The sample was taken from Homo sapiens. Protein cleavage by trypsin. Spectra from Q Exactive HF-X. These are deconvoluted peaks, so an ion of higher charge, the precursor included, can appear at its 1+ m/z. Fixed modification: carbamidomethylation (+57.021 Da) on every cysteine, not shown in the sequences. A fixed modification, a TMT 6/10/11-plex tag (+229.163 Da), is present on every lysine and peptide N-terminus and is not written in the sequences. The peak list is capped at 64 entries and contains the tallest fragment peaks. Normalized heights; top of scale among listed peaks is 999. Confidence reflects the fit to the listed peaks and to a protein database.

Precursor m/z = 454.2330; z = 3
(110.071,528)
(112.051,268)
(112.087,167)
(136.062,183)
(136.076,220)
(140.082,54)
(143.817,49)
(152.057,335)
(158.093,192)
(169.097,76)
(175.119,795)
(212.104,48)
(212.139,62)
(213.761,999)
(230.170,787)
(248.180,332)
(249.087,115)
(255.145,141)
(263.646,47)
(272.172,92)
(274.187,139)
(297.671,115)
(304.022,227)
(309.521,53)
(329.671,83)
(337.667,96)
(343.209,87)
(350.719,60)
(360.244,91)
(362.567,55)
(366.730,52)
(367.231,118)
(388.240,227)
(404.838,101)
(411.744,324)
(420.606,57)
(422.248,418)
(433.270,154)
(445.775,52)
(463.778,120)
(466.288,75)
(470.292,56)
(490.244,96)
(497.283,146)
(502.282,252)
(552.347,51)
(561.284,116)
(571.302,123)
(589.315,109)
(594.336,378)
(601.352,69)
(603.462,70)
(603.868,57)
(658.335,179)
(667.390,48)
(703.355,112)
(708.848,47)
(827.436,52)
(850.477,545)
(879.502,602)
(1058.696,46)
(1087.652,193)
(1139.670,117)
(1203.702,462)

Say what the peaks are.
imm(R-NH3) = 112.087, y1-NH3 = 158.093, y1 = 175.119, tag ion = 230.170, y2-NH3 = 255.145, y2 = 272.172, y6-CH4SO 2+ = 297.671, y6 2+ = 329.671, y3 = 343.209, a2 = 360.244, b2 = 388.240, y4 = 490.244, y5-CH4SO = 497.283, b3 = 502.282, y5 = 561.284, b4-H2O = 571.302, b4 = 589.315, y6-CH4SO = 594.336, y6 = 658.335, b5 = 703.355

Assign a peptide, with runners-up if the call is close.
SANSNPAM(ox)APR [firm]

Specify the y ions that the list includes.
y1, y2, y3, y4, y5 and y6.

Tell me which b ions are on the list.
b2, b3, b4 and b5.